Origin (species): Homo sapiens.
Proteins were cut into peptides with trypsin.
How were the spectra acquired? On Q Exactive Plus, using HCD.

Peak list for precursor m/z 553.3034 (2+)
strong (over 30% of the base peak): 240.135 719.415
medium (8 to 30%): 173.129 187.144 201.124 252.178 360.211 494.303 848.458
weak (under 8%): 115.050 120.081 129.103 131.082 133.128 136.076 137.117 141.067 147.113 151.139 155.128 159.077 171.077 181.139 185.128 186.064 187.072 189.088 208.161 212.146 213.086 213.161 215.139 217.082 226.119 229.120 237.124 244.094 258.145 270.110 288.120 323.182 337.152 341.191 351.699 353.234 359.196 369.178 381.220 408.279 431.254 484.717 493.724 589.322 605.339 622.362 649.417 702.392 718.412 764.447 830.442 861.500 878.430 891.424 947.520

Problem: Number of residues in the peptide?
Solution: The peptide has 10 residues.

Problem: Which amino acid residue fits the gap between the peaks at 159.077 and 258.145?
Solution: Measured gap 99.068 versus residue mass 99.068: a match to valine (V).

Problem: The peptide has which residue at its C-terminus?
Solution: Arginine [R].

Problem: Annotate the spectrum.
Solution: 719.415 y(6), 240.135 b(3)-H2O, 360.211 y(6)++, 848.458 y(7), 252.178 y(2), 201.124 internal TV, 494.303 y(4), 173.129 internal TV-CO, 159.077 b(2), 131.082 a(2), 229.120 internal VE, 622.362 y(5), 830.442 y(7)-H2O, 947.520 y(8), 381.220 y(3), 181.139 y(1), 226.119 internal PQ, 258.145 b(3), 141.067 b(2)-H2O, 605.339 y(5)-NH3, 702.392 y(6)-NH3, 369.178 b(4)-H2O, 351.699 y(6)-NH3++

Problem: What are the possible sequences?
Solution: GTVEPQLEAR(+6) [99%]

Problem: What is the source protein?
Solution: Filamin-A (FLNA, P21333), residues 428 to 437.

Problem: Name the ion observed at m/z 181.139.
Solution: The ion y(1) gives the peak at m/z 181.139; it corresponds to the last residue (R), charge 1+.

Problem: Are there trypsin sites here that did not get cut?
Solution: None were missed.